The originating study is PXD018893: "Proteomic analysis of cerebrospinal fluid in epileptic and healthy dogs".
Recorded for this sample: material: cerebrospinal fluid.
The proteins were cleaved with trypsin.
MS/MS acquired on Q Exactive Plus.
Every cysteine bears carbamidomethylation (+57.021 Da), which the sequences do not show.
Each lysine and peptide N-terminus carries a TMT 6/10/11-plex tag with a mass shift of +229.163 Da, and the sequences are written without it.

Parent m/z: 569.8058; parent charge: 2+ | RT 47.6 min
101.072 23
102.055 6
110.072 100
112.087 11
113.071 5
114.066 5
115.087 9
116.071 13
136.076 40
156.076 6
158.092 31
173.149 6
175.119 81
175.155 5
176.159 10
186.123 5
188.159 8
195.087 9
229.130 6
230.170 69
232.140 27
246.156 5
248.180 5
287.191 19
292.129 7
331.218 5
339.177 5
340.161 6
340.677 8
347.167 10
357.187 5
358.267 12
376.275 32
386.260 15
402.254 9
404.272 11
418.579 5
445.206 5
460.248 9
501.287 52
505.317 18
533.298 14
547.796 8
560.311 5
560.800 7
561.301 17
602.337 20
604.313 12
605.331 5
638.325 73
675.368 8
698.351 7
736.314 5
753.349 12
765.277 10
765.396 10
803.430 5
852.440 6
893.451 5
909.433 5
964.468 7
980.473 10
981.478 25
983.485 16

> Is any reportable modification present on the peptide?
Yes, as follows: deamidation on N3.

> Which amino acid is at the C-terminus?
Arginine, R.

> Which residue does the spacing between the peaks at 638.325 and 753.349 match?
Measured gap 115.024 versus residue mass 115.027: a match to asparagine (N) with deamidation.

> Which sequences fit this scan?
GVN[+0.9840]TYQAR (99%)

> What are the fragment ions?
101.072: immonium Q, 112.087: immonium R-NH3, 136.076: immonium Y, 158.092: y1-NH3, 175.119: y1, 229.130: y2-NH3, 230.170: cleaved tag, 246.156: y2, 287.191: b1, 292.129: int. YQ, 357.187: y3-NH3, 358.267: a2, 386.260: b2, 501.287: b3, 560.800: p-H2O++, 602.337: b4, 638.325: y5, 753.349: y6, 765.396: b5, 893.451: b6

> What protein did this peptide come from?
Complement C1r subcomponent (C1R, A0A8I3PJQ7), residues 470 to 477 (other genes whose proteins hold it: 2).

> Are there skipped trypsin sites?
None present.

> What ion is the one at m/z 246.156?
The peak at m/z 246.156 comes from y2, that is, the last 2 residues (AR), charge 1+.